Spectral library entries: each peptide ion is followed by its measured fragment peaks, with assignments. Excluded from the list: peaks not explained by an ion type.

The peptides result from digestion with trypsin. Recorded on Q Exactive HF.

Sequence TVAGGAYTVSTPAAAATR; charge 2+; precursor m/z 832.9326
pk 129.066 9 <internal-AG>
pk 136.075 29 <immonium Y>
pk 141.102 11 <internal-PA-CO>
pk 158.092 8 <y1-NH3>
pk 169.097 10 <internal-PA>
pk 173.128 89 <a2>
pk 175.119 21 <y1>
pk 183.113 7 <b2-H2O>
pk 186.087 24 <internal-AGG>
pk 201.123 42 <b2>
pk 240.134 23 <internal-PAA>
pk 247.110 7 <internal-YT-H2O>
pk 257.125 24 <internal-AGGA>
pk 265.119 7 <internal-YT>
pk 311.172 19 <b4-H2O>
pk 368.192 30 <b5-H2O>
pk 418.238 7 <y4>
pk 439.230 34 <b6-H2O>
pk 457.240 8 <b6>
pk 489.280 7 <y5>
pk 602.293 9 <b7-H2O>
pk 640.334 12 <y13^2+>
pk 657.368 65 <y7>
pk 845.447 100 <y9>
pk 944.516 49 <y10>
pk 1028.539 8 <y11-NH3>
pk 1045.563 66 <y11>
pk 1208.628 50 <y12>
pk 1336.681 8 <y14>
Reliability: 99%

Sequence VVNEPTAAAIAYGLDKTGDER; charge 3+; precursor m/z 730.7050
pk 136.076 40 <immonium Y>
pk 171.149 100 <a2>
pk 175.119 22 <y1>
pk 199.144 47 <b2>
pk 214.118 19 <internal-AAA>
pk 226.119 11 <internal-TAA-H2O>
pk 244.130 16 <internal-TAA>
pk 252.134 22 <internal-PTA-H2O>
pk 270.147 20 <internal-PTA>
pk 304.162 77 <y2>
pk 313.187 29 <b3>
pk 315.167 11 <internal-TAAA>
pk 341.182 18 <internal-PTAA>
pk 412.219 35 <internal-PTAAA>
pk 705.352 34 <y6>
pk 820.374 14 <y7>
pk 990.481 15 <y9>
pk 1153.547 33 <y10>
pk 1224.583 37 <y11>
pk 1337.671 27 <y12>
pk 1408.712 20 <y13>
Reliability: 99%